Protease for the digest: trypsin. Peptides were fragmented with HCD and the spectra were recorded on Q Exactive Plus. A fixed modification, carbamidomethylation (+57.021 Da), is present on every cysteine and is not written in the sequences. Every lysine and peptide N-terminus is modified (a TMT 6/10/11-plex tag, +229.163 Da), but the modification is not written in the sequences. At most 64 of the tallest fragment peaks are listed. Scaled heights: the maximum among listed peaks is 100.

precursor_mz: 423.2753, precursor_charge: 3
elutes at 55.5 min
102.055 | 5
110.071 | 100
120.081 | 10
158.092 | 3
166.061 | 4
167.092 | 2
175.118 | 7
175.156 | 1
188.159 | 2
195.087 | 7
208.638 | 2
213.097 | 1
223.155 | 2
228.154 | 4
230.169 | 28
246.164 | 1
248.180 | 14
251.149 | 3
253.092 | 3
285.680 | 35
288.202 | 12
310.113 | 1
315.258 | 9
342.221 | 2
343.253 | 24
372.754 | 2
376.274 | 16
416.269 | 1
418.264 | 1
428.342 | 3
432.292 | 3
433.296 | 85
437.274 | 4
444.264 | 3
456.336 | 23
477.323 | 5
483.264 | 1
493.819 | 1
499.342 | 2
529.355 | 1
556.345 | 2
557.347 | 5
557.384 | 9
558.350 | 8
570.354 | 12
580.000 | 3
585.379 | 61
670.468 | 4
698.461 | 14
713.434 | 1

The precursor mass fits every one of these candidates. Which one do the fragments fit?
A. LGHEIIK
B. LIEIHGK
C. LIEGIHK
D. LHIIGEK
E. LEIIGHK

LIEIHGK, labeled B.

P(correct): 95%
Annotated peaks:
376.274: y(1)
433.296: y(2)
570.354: y(3)
285.680: y(3)²⁺
342.221: y(4)²⁺
343.253: b(1)
456.336: b(2)
585.379: b(3)
698.461: b(4)
418.264: b(5)²⁺
416.269: y(2)-NH3
208.638: y(2)-NH3²⁺
315.258: a(1)
428.342: a(2)
557.384: a(3)
670.468: a(4)
167.092: internal HG-CO
195.087: internal HG
223.155: internal IH-CO
251.149: internal IH
102.055: immonium E
110.071: immonium H
230.169: intact tag